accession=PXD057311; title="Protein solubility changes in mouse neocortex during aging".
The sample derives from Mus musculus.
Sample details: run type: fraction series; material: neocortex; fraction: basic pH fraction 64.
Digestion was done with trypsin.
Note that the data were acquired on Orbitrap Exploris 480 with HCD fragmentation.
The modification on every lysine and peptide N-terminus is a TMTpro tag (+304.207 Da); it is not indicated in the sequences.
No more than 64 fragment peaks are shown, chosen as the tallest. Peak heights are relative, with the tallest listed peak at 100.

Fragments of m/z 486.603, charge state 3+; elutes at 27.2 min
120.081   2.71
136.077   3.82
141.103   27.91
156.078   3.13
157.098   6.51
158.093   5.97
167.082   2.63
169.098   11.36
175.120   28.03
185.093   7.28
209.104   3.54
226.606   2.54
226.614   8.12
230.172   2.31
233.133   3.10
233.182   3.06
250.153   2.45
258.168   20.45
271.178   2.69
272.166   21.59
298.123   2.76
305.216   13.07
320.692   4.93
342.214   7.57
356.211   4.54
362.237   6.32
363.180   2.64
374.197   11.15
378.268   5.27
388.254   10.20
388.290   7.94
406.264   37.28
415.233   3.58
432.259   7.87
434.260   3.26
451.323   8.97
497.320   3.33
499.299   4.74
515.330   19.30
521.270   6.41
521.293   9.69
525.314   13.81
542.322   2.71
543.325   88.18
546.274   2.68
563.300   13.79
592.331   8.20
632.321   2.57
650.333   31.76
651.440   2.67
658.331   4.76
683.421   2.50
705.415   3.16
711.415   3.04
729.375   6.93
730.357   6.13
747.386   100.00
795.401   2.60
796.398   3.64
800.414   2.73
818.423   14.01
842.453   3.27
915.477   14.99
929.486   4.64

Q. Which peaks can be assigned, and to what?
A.
141.103: PA-CO internal
157.098: PS-CO internal
158.093: y1-NH3
167.082: PS-H2O internal
169.098: PA internal
175.120: y1
185.093: PS internal
271.178: y2-NH3
272.166: b2++
305.216: tag ion
320.692: b3++
356.211: b4++
374.197: y7++
378.268: a1
406.264: b1
415.233: y4-NH3
432.259: y4
515.330: a2
525.314: b2-H2O
543.325: b2
546.274: y5-NH3
563.300: y5
632.321: y6-H2O
650.333: y6
683.421: a4
711.415: b4
729.375: y7-H2O
730.357: y7-NH3
747.386: y7
800.414: y8-H2O
818.423: y8
915.477: y9

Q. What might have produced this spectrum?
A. THPAPSMGSLR
Estimated confidence: 99%

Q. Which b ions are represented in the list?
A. b1, b2, b3 and b4.

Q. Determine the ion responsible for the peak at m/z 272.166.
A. Peak at m/z 272.166, assigned b2++: the first 2 residues (TH), charge 2+.

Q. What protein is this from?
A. Signal-induced proliferation-associated 1-like protein 2 (Sipa1l2, Q80TE4), residues 1533 to 1543.

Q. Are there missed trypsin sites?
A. None were missed.